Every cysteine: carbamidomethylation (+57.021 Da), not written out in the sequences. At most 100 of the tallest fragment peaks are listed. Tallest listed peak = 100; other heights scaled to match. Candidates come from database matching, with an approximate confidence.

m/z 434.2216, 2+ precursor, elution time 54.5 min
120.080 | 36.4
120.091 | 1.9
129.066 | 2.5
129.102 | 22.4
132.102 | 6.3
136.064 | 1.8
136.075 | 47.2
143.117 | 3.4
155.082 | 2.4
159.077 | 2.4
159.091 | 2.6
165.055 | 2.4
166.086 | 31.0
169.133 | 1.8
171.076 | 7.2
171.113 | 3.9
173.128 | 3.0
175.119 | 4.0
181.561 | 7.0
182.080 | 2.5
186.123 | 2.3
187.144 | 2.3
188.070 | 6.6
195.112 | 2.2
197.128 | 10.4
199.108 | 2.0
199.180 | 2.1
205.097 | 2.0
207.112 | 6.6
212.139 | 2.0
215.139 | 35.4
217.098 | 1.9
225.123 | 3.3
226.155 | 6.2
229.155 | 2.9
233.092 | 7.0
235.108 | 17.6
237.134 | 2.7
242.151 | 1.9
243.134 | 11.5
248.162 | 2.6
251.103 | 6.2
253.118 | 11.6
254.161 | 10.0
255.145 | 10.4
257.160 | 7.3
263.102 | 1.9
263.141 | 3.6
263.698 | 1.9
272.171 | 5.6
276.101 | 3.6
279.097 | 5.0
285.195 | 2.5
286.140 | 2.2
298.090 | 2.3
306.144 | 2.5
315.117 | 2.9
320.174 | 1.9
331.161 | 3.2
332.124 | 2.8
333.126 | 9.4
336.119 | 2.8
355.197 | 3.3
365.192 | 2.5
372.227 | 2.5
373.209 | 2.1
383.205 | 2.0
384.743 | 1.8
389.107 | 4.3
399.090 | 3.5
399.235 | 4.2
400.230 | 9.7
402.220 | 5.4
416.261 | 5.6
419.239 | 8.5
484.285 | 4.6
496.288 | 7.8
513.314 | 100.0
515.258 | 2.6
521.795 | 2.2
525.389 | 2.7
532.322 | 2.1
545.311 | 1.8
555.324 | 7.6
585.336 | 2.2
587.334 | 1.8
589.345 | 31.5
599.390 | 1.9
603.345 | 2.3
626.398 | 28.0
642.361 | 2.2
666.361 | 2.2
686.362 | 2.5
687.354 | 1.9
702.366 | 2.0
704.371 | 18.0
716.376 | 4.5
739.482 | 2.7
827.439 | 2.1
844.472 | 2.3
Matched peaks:
mz,ion
175.119,y1
272.171,y2
419.239,y3
532.322,y4
589.345,y5
704.371,y6
279.097,b2
336.119,b3
254.161,y2-H2O
255.145,y2-NH3
686.362,y6-H2O
251.103,a2
286.140,internal DGL
120.080,F immonium
136.075,Y immonium
Likeliest peptide: YDGLFPR
Reliability: 99%
Could also be: none found
PTMs: none
Chemical formula: C41H58N10O11
Mass error: -0.0 ppm
Cleavages seen: 6 of 6
Taxon: Homo sapiens
Measured neutral mass: 866.429 Da
Peptide ends: one end was not made by the enzyme
Order taken from the database: none

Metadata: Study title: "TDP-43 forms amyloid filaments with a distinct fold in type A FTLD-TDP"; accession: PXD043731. Species sampled: Homo sapiens. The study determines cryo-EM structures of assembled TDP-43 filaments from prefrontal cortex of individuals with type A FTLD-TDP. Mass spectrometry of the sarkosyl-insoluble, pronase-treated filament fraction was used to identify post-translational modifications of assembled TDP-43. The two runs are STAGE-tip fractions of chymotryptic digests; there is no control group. Sarkosyl-insoluble, pronase-treated TDP-43 filaments dissolved in HFIP, reduced, alkylated, chymotrypsin-digested, STAGE-tip fractionated; nanoLC C18 (HSS T3) on Orbitrap Eclipse, DDA HCD MS2. Digest: chymotrypsin. Spectra from Orbitrap Eclipse, fragmentation method HCD.